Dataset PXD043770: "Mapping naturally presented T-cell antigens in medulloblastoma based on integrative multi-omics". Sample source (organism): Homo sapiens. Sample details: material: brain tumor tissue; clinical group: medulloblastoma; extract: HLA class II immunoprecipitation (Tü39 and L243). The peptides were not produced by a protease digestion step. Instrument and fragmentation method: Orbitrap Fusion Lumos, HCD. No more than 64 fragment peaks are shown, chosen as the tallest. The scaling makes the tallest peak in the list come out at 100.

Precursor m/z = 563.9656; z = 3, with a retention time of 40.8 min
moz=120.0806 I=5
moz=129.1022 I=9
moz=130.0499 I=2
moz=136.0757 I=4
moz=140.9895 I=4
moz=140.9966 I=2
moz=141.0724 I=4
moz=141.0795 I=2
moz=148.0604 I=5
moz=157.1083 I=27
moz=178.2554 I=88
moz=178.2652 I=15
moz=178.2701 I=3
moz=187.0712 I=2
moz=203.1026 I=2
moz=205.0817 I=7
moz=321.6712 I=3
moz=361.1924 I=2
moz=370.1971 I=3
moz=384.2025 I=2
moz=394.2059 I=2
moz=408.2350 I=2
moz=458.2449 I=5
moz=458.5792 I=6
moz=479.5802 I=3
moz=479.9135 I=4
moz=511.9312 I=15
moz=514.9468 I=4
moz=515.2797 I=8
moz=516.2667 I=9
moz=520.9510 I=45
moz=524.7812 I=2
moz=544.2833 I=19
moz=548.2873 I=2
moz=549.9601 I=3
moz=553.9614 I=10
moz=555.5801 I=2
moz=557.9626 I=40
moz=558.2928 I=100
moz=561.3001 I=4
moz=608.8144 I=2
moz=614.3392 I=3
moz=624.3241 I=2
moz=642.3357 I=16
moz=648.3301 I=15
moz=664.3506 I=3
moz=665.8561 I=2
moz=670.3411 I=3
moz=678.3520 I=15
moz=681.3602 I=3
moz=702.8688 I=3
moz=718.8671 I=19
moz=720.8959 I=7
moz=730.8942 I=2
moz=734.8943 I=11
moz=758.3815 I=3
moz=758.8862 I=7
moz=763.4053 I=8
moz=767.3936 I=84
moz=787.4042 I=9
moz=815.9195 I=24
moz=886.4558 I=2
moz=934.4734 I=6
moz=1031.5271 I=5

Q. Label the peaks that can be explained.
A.
| m/z | ion |
|---|---|
| 148.0604 | y_1 +E |
| 205.0817 | y_2 +G |
| 561.3001 | y_5 +SRI |
| 648.3301 | y_6 +S |
| 524.7812 | y_9++ +PFR |
| 670.3411 | y_12++ +GFS |
| 718.8671 | y_13++ +P |
| 479.5802 | y_13+++ |
| 767.3936 | y_14++ +P |
| 511.9312 | y_14+++ |
| 408.2350 | b_4 |
| 642.3357 | b_6 +FS |
| 321.6712 | b_6++ |
| 370.1971 | b_7++ +P |
| 886.4558 | b_8 +F |
| 608.8144 | b_11++ +RSS |
| 130.0499 | y_1-H2O |
| 187.0712 | y_2-H2O |
| 787.4042 | y_7-NH3 |
| 394.2059 | y_7-NH3++ |
| 934.4734 | y_8-NH3 |
| 1031.5271 | y_9-NH3 |
| 516.2667 | y_9-NH3++ |
| 758.3815 | y_14-H2O++ |
| 758.8862 | y_14-NH3++ |
| 624.3241 | b_6-H2O |
| 361.1924 | b_7-H2O++ |
| 678.3520 | b_12-NH3++ |
| 734.8943 | b_13-NH3++ |
| 763.4053 | b_14-NH3++ |
| 614.3392 | a_6 |
| 557.9626 | precursor-H2O+++ |
| 558.2928 | precursor-NH3+++ |
| 120.0806 | immonium F |
| 479.9135 | y_13+++ M+1 |

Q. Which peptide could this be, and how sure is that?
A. RPPGFSPFRSSRIGE
Certainty: 99%